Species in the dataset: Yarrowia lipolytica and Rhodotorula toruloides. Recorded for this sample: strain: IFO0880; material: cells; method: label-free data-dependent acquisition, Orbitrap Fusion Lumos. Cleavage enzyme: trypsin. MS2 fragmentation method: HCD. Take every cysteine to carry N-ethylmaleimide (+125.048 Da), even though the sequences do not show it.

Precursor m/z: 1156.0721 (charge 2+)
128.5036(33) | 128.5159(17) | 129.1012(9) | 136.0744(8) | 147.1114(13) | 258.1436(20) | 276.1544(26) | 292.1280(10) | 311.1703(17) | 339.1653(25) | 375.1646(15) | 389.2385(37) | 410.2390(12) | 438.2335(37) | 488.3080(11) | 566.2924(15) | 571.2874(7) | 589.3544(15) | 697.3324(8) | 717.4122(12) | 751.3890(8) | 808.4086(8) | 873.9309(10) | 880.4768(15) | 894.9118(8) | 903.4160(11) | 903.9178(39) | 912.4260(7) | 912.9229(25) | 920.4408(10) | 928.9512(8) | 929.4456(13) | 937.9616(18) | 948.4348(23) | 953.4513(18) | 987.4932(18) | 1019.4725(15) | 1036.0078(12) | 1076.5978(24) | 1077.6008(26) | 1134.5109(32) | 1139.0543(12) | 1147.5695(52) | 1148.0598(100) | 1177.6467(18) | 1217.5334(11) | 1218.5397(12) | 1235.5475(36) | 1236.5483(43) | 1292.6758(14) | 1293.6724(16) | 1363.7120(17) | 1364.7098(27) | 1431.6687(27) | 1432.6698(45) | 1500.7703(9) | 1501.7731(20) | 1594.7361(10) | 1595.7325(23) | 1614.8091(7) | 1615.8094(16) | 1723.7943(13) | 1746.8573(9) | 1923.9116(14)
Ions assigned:
y1 147.11
y2 276.15
y3 389.24
y4 488.31
y5 589.35
y6 717.41
y7 880.48
y9 1076.60
y10 1177.65
y11 1292.68
y12 1363.71
y13 1500.77
y14 1614.81
b3 339.17
b4 438.23
b5 566.29
b6 697.33
b8 948.43
b9 1019.47
b11 1235.55
b13 1431.67
b14 1594.74
b16++ 912.43
y1-H2O 129.10
y2-H2O 258.14
y16-NH3++ 928.95
b11-H2O 1217.53
b16-H2O++ 903.42
b17-NH3++ 953.45
a3 311.17
a4 410.24
a8 920.44
precursor-NH3++ 1147.57
internal YQ 292.13
imm(Y) 136.07
y16-NH3++ isotope 929.45
y9 isotope 1077.60
b11-H2O isotope 1218.54
b11 isotope 1236.55
y11 isotope 1293.67
y12 isotope 1364.71
b13 isotope 1432.67
Peptide candidates:
- [-17.0265]-QNIVQMNHADTPVYQTVIEK, probability 99%
Molecular formula: C101H159N27O33S
Calculated monoisotopic mass: 2310.1314 Da
Error: -0.8 ppm